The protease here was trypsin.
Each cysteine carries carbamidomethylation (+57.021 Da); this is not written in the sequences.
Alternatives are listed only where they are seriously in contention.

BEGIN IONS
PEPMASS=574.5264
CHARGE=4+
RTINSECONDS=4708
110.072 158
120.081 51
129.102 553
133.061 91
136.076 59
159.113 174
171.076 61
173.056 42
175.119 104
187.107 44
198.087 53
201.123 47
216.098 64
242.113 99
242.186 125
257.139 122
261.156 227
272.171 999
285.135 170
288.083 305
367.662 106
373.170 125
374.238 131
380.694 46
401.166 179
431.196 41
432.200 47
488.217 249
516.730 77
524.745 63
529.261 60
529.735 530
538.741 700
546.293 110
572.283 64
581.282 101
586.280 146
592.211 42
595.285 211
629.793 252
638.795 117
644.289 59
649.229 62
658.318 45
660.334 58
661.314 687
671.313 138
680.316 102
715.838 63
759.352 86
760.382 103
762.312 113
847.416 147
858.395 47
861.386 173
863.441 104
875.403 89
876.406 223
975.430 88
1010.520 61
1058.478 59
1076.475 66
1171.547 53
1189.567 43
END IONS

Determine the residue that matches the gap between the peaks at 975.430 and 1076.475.
The spacing comes out at 101.045. That corresponds to threonine (T), residue mass 101.048.

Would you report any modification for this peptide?
Yes. Modification list: deamidation on N17.

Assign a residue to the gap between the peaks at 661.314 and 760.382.
The difference is 99.068, which corresponds to valine (V), residue mass 99.068.

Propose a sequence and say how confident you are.
SDDHHGLVNTLSTASVN(+0.98)GDLKN, probability 99%

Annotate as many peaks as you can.
  110.072 imm. H
  133.061 y1
  159.113 int(SV-CO)
  173.056 int(N(+0.98)G)
  187.107 int(SV)
  198.087 int(NT-H2O)
  201.123 int(LS)
  216.098 int(NT)
  242.186 int(LK)
  261.156 y2
  288.083 int(N(+0.98)GD)
  373.170 int(ASVN(+0.98))
  374.238 y3
  380.694 y7^2+
  401.166 int(N(+0.98)GDL)
  431.196 b8^2+
  488.217 b9^2+
  529.261 y5-NH3
  529.735 b10-H2O^2+
  538.741 b10^2+
  546.293 y5
  586.280 b11-H2O^2+
  592.211 b5
  595.285 b11^2+
  629.793 b12-H2O^2+
  638.795 b12^2+
  644.289 y6-NH3
  649.229 b6
  661.314 y6
  680.316 b13-H2O^2+
  715.838 b14-H2O^2+
  759.352 b15-H2O^2+
  760.382 y7
  762.312 b7
  847.416 y8
  861.386 b8
  875.403 b17^2+
  975.430 b9
  1076.475 b10
  1171.547 b11-H2O
  1189.567 b11

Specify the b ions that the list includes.
b5, b6, b7, b8, b9, b10, b11, b12 and b17.

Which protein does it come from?
Sodium-dependent neutral amino acid transporter B(0)AT1 (Slc6a19, Q9D687), residues 613 to 634.